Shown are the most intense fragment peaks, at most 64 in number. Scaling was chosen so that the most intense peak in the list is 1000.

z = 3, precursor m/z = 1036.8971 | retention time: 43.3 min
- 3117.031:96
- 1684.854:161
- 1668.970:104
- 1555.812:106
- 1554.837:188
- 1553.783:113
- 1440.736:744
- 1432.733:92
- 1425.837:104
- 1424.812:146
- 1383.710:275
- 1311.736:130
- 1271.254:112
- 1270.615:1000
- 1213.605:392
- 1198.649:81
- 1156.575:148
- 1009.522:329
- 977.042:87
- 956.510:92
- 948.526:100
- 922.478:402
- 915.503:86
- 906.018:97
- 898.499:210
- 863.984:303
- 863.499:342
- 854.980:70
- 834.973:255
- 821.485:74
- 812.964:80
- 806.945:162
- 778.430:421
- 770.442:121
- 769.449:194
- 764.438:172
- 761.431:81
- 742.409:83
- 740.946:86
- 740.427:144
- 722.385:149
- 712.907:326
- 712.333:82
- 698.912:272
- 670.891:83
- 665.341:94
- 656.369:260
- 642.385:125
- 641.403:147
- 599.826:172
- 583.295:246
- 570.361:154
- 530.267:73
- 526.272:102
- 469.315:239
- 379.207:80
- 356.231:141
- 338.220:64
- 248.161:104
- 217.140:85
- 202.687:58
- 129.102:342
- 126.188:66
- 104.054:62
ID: KVQITAQEKGDLIMIGIGGFSPLEGFMTK [0.99]
Theoretical neutral mass: 3107.6399 Da; Precursor error: +9.5 ppm; Explained intensity: 73%; Backbone bonds with an ion: 22 of 28; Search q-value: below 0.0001; From protein: sulfate adenylyltransferase (sat, A0A4P6HMC6); Position in protein: 35-63
Explained peaks: {"y2": 248.161, "y3": 379.207, "y4": 526.272, "y5": 583.295, "y6": 712.333, "y8": 922.478, "y9": 1009.522, "y10": 1156.575, "y11": 1213.605, "y12": 1270.615, "y13": 1383.710, "y14": 1440.736, "y15": 1553.783, "y16": 1684.854, "b3": 356.231, "b4": 469.315, "b5": 570.361, "b6": 641.403, "b7": 769.449, "b8": 898.499, "b11": 1198.649, "b11++": 599.826, "b12": 1311.736, "b12++": 656.369, "b13": 1424.812, "b13++": 712.907, "b14++": 778.430, "b15++": 834.973, "b16++": 863.499, "b18++": 948.526, "b19++": 977.042, "y1-H2O": 129.102, "y27-NH3++": 1432.733, "b3-H2O": 338.220, "b16-NH3++": 854.980, "parent++": 1554.837, "imm(M)": 104.054}

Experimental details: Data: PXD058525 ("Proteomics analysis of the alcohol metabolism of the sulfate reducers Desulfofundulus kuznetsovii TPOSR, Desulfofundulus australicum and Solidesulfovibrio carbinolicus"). Conditions of this sample: material: cells; genotype: wild type; treatment: electron donor: ethanol; dose: 20 mM; medium: sulfate basal medium with cobalt and vitamin B12; time: mid-exponential phase. The protease used was trypsin. Spectra from Orbitrap Exploris 480, fragmentation method HCD.